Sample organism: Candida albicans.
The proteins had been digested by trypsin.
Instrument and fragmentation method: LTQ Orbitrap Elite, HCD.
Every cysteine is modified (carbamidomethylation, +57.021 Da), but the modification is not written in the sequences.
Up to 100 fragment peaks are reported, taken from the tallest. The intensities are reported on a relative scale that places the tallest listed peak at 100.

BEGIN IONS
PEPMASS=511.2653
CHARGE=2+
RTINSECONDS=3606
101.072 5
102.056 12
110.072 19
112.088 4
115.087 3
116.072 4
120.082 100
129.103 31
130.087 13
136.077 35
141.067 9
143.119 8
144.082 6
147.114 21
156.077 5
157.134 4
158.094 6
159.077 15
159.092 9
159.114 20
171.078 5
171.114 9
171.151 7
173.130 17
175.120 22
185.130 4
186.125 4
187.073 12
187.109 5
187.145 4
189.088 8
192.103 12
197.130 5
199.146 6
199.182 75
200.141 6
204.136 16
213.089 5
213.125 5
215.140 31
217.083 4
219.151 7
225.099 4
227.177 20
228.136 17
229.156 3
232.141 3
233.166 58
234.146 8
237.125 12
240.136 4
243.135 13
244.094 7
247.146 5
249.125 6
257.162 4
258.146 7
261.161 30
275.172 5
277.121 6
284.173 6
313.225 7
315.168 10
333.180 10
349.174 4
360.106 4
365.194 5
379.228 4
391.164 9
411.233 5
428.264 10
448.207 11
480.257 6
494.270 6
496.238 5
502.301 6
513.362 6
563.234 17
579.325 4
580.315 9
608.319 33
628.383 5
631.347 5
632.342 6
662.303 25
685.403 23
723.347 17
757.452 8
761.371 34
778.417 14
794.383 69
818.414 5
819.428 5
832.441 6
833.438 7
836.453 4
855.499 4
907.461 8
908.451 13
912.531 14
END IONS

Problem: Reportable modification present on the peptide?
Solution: The answer is no.

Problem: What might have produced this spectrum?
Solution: LFVVDDEGK
ID confidence: 99%
Could also be: nothing close

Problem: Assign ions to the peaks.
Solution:
ion	m/z
immonium F	120.082
a2	233.166
y7	761.371
y1-H2O	129.103
b2	261.161
y6	662.303
y1	147.114
y5	563.234
y2	204.136
y8	908.451
y1-NH3	130.087
immonium E	102.056
y4	448.207
y3-H2O	315.168
y3	333.180
y2-NH3	187.109
internal DDE	360.106
y2-H2O	186.125
Another precursor seems to contribute: LIADGAASFR, charge 2, m/z 510.78; its peaks: y1 175.120, b2 227.177, y4 480.257, y6 608.319, y7 723.347, y8 794.383